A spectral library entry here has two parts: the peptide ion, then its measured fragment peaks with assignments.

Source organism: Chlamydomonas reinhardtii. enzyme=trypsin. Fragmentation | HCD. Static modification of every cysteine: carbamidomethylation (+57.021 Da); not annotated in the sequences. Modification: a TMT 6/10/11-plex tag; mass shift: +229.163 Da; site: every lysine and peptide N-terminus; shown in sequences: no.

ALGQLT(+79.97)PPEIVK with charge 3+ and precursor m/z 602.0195
599.370, 10000 [b4+]
376.274, 9336 [y1+]
230.169, 7988 [tag ion]
475.343, 6504 [y2+]
432.778, 6304
814.522, 5967 [y5+]
414.290, 4905 [b2+]
120.081, 4336
588.426, 4277 [y3+]
471.312, 4126 [b3+]
795.487, 4114 [b6-H3PO4+]
301.206, 4067 [b1+]
554.303, 3928
169.133, 3484
717.468, 3379 [y4+]
571.374, 3132 [a4+]
227.102, 3120 [internal PE]
672.373, 3066
197.127, 2712
175.118, 2637
543.332, 2524
632.308, 2451
488.338, 2324
712.455, 2285 [b5+]
814.449, 2153
745.392, 2134
743.411, 1979 [y11-H2O++]
248.179, 1781
561.271, 1771
928.492, 1721
456.291, 1698 [y6++]
477.323, 1687
199.107, 1497 [internal PE-CO]
136.075, 905
195.112, 880 [internal PP]
644.380, 863
266.185, 859
310.211, 840
324.154, 839 [internal PPE]
181.096, 776
153.102, 773
343.253, 773
340.186, 748 [internal PEI]
255.144, 739
186.086, 714 [internal GQ]
574.376, 709
728.881, 692
159.091, 673
115.086, 673
553.278, 649
167.081, 644
110.071, 637
424.264, 637
273.211, 623 [a1+]
778.918, 612
183.148, 610
892.429, 603
951.803, 603
699.460, 598 [y4-H2O+]
407.764, 594 [y5++]
559.824, 588
152.106, 520
620.842, 513
188.159, 507
Certainty: 0.99

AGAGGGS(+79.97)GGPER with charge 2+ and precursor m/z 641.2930
592.307, 10000 [precursor-H3PO4++]
571.270, 6519
175.118, 2776 [y1+]
601.311, 2404
230.170, 2257 [tag ion]
562.265, 1940
783.392, 1687 [b9-H3PO4+]
570.268, 1322
1026.474, 1273
514.231, 1136
474.237, 988
1029.483, 982
583.769, 883
515.255, 822 [y5+]
883.400, 788 [y11-H3PO4+]
583.277, 690
112.087, 621 [immonium R-NH3]
667.301, 619
577.297, 614
549.258, 612
273.212, 588 [a1+]
358.228, 579 [b2+]
301.206, 576 [b1+]
726.373, 569 [b8-H3PO4+]
984.412, 537
384.187, 524 [y3-NH3+]
954.432, 520
565.242, 509
561.264, 466
359.211, 465
983.407, 460
986.422, 456
496.220, 455
429.265, 442 [b3+]
543.260, 440
553.259, 439
755.341, 439 [y9-H3PO4+]
710.323, 426
158.092, 424 [y1-NH3+]
492.218, 406
157.108, 392 [y1-H2O+]
583.305, 346
619.320, 267
1009.487, 253 [b11-H3PO4+]
392.199, 245
486.287, 235 [b4+]
669.351, 234 [b7-H3PO4+]
173.149, 212
366.176, 209
981.492, 203
441.209, 201 [y4-NH3+]
600.329, 194 [b6+]
540.253, 194
401.270, 186 [a3+]
331.217, 186
688.341, 183
1025.474, 180
966.401, 178
574.764, 175
803.365, 174
1044.485, 174
580.271, 171
175.156, 169
698.318, 166 [y8-H3PO4+]
Certainty: 0.99

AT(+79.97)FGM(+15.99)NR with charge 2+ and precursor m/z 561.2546
480.264, 10000
489.269, 9541
384.242, 2507 [b2-H3PO4+]
802.394, 2295
230.169, 2122 [tag ion]
521.268, 1689
175.118, 1686 [y1+]
444.745, 1519
576.285, 1393 [y5-CH4SO+]
588.330, 1302 [b4-H3PO4+]
801.395, 1024
301.205, 1022 [b1+]
512.267, 1015 [precursor-H3PO4++]
820.403, 894
471.258, 829
453.750, 822
273.211, 701 [a1+]
503.314, 674
531.309, 674 [b3-H3PO4+]
471.752, 645
272.133, 627 [y2-NH3+]
493.733, 612
671.367, 595
289.160, 581 [y2+]
606.341, 578
158.091, 577 [y1-NH3+]
112.086, 543 [immonium R-NH3]
255.107, 513
529.251, 513 [precursor-CH4SO++]
659.329, 444
429.218, 434 [y4-CH4SO+]
730.358, 429
689.377, 341
866.391, 328
504.751, 324
785.409, 322
402.252, 318
819.406, 313
521.324, 297
821.421, 275
159.099, 265
784.370, 260
422.750, 257
640.283, 254 [y5+]
513.755, 245
503.260, 240
306.208, 238
601.291, 235 [a3+]
458.760, 231
549.319, 228
669.307, 228
686.308, 217 [b4+]
463.236, 210
338.143, 208
643.372, 202
115.086, 195
113.070, 193
374.257, 191
212.101, 187
176.159, 186
677.332, 186
238.081, 185
482.219, 185 [b2+]
188.158, 184
Certainty: 0.99

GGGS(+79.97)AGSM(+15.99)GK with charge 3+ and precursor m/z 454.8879
433.295, 10000 [y2+]
257.152, 5835
598.312, 4167 [b6-H3PO4+]
541.291, 3245 [b5-H3PO4+]
258.670, 3015 [y3-CH4SO++]
667.333, 2603
513.296, 2421
376.274, 2065 [y1+]
230.169, 1848 [tag ion]
516.332, 1578 [y3-CH4SO+]
293.180, 1276
685.344, 1250 [b7-H3PO4+]
443.280, 1244
243.154, 1227
470.254, 1213 [b4-H3PO4+]
657.349, 1113
401.233, 1077 [b3+]
153.065, 900
334.169, 828
570.318, 708
271.149, 677
302.185, 655
394.890, 644
154.049, 638
580.331, 558 [y3+]
361.691, 513
585.353, 477
400.895, 399
599.324, 399
344.212, 381 [b2+]
171.075, 378
432.292, 368
282.155, 367 [y3-NH3++]
249.149, 365
193.060, 345
388.887, 343
157.125, 318
418.260, 311
384.887, 298
415.283, 285 [y2-H2O+]
275.662, 285
290.668, 283 [y3++]
603.364, 276 [y4-CH4SO+]
642.376, 268
287.191, 268 [b1+]
325.165, 264
554.323, 264
353.690, 261 [y5-H2O++]
145.060, 258 [internal GS]
143.080, 253
489.309, 249
210.086, 245
272.170, 235
321.691, 231
373.237, 214 [a3+]
136.038, 214
616.324, 206
615.340, 196
125.070, 193
360.682, 192
182.091, 191
137.046, 186
256.651, 182
343.176, 179
Certainty: 0.90
Runners-up: GGGSAGS(+79.97)M(+15.99)GK, 0.10

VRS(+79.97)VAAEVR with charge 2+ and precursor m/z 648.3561
599.365, 10000 [precursor-H3PO4++]
274.186, 7231 [y2+]
608.369, 6938
590.852, 5674
175.118, 3994 [y1+]
924.542, 2390 [b7-H3PO4+]
942.553, 1934
713.391, 1514 [y7-H3PO4+]
578.355, 1464
230.169, 1422 [tag ion]
896.548, 1331
443.316, 1068
1058.649, 876
907.517, 831
485.338, 822 [b2+]
115.086, 774
644.370, 762 [y6+]
112.087, 753 [immonium R-NH3]
158.092, 742 [y1-NH3+]
554.359, 730 [b3-H3PO4+]
462.775, 710 [b7-H3PO4++]
569.349, 699
257.160, 669 [y2-NH3+]
925.534, 666
471.780, 663
329.237, 658 [b1+]
1041.621, 658
914.560, 597
521.317, 514
585.367, 498
301.242, 481 [a1+]
590.361, 479
995.617, 467
1023.585, 450
545.302, 425 [y5+]
707.437, 338
587.359, 335
1024.574, 327
731.400, 311
474.265, 310 [y4+]
1071.606, 309
653.427, 307 [b4-H3PO4+]
1040.618, 301
142.097, 298
581.846, 295
1069.602, 293
157.108, 291 [y1-H2O+]
778.472, 286
239.149, 285
512.312, 278 [b8-H3PO4++]
537.332, 271
795.500, 269 [b6-H3PO4+]
1043.598, 263
813.513, 262
1067.594, 257
116.070, 257
327.217, 257 [b4-H3PO4++]
468.311, 252 [b2-NH3+]
636.399, 246
582.338, 244
176.159, 240
796.485, 237
175.155, 215
173.149, 212
Certainty: 0.99

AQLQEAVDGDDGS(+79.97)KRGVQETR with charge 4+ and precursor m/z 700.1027
429.263, 10000 [b2+]
230.169, 6885 [tag ion]
276.165, 6306 [y2+]
443.589, 6068
667.353, 5771
542.347, 5663 [b3+]
175.118, 5124 [y1+]
675.605, 4605 [precursor-H3PO4++++]
799.451, 4313 [b5+]
670.405, 4081 [b4+]
481.931, 4070
539.280, 3878
650.886, 3591
664.880, 3442 [y10-H3PO4++]
865.931, 3296 [y14-H3PO4++]
615.343, 3291
646.004, 3202
661.335, 3069
808.414, 3037 [y13-H3PO4++]
248.179, 2676
870.487, 2587 [b6+]
857.417, 2550
675.857, 2296 [precursor-H3PO4++++ iso1]
333.696, 2250
915.466, 2228 [y15-H3PO4++]
722.394, 2074 [y11-H3PO4++]
1084.576, 1654 [b8+]
856.924, 1574
115.086, 1537
241.081, 1537
301.205, 1529 [b1+]
376.274, 1522
799.907, 1510
689.355, 1481 [y6+]
950.982, 1471 [y16-H3PO4++]
401.574, 1316 [y8+++]
112.086, 854 [immonium R-NH3]
176.159, 845
651.377, 843
673.885, 836
514.353, 817 [a3+]
110.071, 801
400.228, 793
922.972, 771
671.348, 759 [y6-H2O+]
335.706, 750
651.326, 746
1015.501, 737 [y17-H3PO4++]
730.367, 709
693.334, 708
713.878, 698
158.092, 684 [y1-NH3+]
474.265, 682
656.368, 678
771.452, 658 [a5+]
763.895, 646
659.894, 623
655.354, 618
258.107, 618 [internal QE]
634.327, 615
562.304, 605
273.211, 604 [a1+]
670.840, 588
982.496, 587
Certainty: 0.98